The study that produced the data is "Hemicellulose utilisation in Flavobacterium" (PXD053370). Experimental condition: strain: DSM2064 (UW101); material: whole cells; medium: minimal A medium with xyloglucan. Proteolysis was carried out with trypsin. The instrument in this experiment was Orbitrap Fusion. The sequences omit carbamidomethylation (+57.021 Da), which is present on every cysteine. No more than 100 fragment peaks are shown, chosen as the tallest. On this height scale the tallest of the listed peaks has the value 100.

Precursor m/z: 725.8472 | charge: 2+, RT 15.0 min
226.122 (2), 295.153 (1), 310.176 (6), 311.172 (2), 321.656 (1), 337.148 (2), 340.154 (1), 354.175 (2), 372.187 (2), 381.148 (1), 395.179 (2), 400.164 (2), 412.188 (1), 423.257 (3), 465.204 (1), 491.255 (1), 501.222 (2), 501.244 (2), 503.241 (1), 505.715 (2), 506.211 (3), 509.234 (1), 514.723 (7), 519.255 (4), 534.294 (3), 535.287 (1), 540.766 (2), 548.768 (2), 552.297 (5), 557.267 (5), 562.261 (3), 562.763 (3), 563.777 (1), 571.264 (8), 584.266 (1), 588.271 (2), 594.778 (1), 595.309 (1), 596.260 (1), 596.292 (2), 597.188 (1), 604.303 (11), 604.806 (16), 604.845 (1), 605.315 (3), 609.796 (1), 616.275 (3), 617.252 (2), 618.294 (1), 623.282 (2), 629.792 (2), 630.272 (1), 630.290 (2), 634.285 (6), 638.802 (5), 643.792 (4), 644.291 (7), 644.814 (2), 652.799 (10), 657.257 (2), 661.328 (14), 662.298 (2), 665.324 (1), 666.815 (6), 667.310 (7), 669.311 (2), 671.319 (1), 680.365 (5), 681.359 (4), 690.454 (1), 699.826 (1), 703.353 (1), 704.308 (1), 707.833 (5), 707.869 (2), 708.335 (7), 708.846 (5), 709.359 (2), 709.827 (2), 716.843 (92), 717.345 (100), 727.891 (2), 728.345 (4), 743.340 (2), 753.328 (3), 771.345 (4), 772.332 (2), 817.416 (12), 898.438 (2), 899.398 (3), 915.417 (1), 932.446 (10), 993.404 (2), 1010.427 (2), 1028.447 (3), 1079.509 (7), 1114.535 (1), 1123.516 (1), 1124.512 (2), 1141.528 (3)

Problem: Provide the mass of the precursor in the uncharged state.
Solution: 1449.680 Da = 2 × (m/z − 1.00728).

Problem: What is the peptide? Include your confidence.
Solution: ENKFDHQELYK
Certainty: firm

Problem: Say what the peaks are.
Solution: 310.176 is y2, 354.175 is b3-H2O, 372.187 is b3, 381.148 is DHQ internal, 400.164 is FDH internal, 423.257 is y3, 501.244 is b4-H2O, 505.715 is b8-H2O++, 506.211 is b8-NH3++, 514.723 is b8++, 519.255 is b4, 534.294 is y4-H2O, 552.297 is y4, 562.261 is b9-H2O++, 562.763 is b9-NH3++, 571.264 is b9++, 595.309 is y9-H2O++, 604.303 is y9++, 604.806 is y9++ isotope, 616.275 is b5-H2O, 617.252 is b5-NH3, 634.285 is b5, 643.792 is b10-H2O++, 644.291 is b10-NH3++, 652.799 is b10++, 661.328 is y10++, 680.365 is y5, 716.843 is parent-H2O++, 717.345 is parent-NH3++, 753.328 is b6-H2O, 771.345 is b6, 817.416 is y6, 899.398 is b7, 915.417 is y7-NH3, 932.446 is y7, 1010.427 is b8-H2O, 1028.447 is b8, 1079.509 is y8, 1123.516 is b9-H2O, 1124.512 is b9-NH3, 1141.528 is b9

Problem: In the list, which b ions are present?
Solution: b3, b4, b5, b6, b7, b8, b9 and b10.

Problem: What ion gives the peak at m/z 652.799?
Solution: What appears at m/z 652.799 is b10++, namely the first 10 residues (ENKFDHQELY), charge 2+.

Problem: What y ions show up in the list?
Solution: y2, y3, y4, y5, y6, y7, y8, y9 and y10.

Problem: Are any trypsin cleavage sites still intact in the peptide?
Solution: n = 1; after K3.